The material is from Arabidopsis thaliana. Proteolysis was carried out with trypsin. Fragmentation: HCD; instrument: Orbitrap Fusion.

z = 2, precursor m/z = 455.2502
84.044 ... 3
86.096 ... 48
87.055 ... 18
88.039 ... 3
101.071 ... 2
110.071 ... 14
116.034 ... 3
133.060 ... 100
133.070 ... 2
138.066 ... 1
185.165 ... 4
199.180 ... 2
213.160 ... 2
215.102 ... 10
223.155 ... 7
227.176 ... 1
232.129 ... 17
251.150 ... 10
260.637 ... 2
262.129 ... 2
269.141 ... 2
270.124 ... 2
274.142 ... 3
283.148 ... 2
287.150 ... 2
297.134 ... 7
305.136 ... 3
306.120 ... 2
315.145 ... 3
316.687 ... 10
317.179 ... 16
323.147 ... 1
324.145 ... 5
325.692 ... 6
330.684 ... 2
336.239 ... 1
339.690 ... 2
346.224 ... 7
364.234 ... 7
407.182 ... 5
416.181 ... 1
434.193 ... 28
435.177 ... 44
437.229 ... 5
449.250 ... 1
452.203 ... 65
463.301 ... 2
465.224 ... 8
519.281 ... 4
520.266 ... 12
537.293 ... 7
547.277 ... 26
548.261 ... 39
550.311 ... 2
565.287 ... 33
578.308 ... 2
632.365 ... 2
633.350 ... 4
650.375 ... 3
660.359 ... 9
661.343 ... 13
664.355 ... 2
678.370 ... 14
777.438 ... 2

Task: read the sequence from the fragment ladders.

Precursor record: m/z 455.2502 | charge 2+ | neutral mass 908.486 Da.

b series, reading in from the N-terminus, initial value a proton (1.007):
b2 315.145: +314.138 = perhaps Q + W (order unknown)
b3 452.203: +137.058 = H
b4 565.287: +113.084 = L/I
b5 678.370: +113.083 = L/I
b6 777.438: +99.068 = V
The whole peptide (MH+ - H2O) lies 114.04 above the last b ion, matching N

So far the sequence reads [gap 314.138]HLLVN, with masses in place of the unread parts. Any L could be I.

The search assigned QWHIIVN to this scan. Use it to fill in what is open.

The gap of 314.138 is QW, calculated 314.138.
The whole peptide comes to 908.487 Da, against 908.486 measured.

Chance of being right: 0.95
Peak assignments: [(133.060, "y1"), (232.129, "y2"), (315.145, "b2"), (452.203, "b3"), (565.287, "b4"), (283.148, "b4²⁺"), (678.370, "b5"), (339.690, "b5²⁺"), (777.438, "b6"), (116.034, "y1-NH3"), (215.102, "y2-NH3"), (297.134, "b2-H2O"), (434.193, "b3-H2O"), (435.177, "b3-NH3"), (547.277, "b4-H2O"), (548.261, "b4-NH3"), (274.142, "b4-H2O²⁺"), (660.359, "b5-H2O"), (661.343, "b5-NH3"), (330.684, "b5-H2O²⁺"), (101.071, "a1"), (287.150, "a2"), (537.293, "a4"), (650.375, "a5"), (185.165, "internal IV-CO"), (199.180, "internal II-CO"), (213.160, "internal IV"), (223.155, "internal HI-CO"), (227.176, "internal II"), (251.150, "internal HI"), (324.145, "internal WH"), (364.234, "internal HII"), (437.229, "internal WHI"), (463.301, "internal HIIV"), (550.311, "internal WHII"), (84.044, "imm. Q-NH3"), (86.096, "imm. L/I"), (87.055, "imm. N"), (110.071, "imm. H")]